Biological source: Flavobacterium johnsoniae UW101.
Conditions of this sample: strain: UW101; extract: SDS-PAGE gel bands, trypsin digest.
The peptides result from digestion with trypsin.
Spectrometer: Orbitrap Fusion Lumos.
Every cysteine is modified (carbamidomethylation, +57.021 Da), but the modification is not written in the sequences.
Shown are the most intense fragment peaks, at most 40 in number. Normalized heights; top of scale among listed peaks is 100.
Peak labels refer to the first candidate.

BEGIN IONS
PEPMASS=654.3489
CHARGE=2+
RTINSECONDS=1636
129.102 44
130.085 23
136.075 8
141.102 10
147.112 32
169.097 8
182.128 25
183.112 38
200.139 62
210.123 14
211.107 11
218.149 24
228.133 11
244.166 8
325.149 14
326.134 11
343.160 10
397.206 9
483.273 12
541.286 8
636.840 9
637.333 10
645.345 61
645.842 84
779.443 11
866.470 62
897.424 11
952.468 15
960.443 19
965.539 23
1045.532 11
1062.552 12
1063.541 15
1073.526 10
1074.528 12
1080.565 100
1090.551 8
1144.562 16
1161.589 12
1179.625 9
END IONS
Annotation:
147.11,y1 +K
218.15,y2 +A
779.44,y6
866.47,y7 +S
965.54,y8 +V
483.27,y8^2
1080.57,y9 +D
1179.63,y10 +V
228.13,b2 +QV
343.16,b3 +D
1090.55,b9
1161.59,b10 +A
129.10,y1-H2O
130.09,y1-NH3
1062.55,y9-H2O
1063.54,y9-NH3
210.12,b2-H2O
211.11,b2-NH3
325.15,b3-H2O
326.13,b3-NH3
960.44,b8-NH3
1073.53,b9-NH3
1144.56,b10-NH3
200.14,a2
645.35,p-H2O^2
645.84,p-NH3^2
136.08,imm(Y)
1074.53,b9-NH3 13C
Suggested sequence: QVDVSYREIAK 99%
Theoretical neutral mass: 1306.6881 Da | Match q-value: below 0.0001 | Protein match: Cell shape-determining protein MreB (mreB, A5FJX8) | Organism: Flavobacterium johnsoniae | Observed mass: 1306.683 Da | Residues whose order the peaks leave open: Y6-I9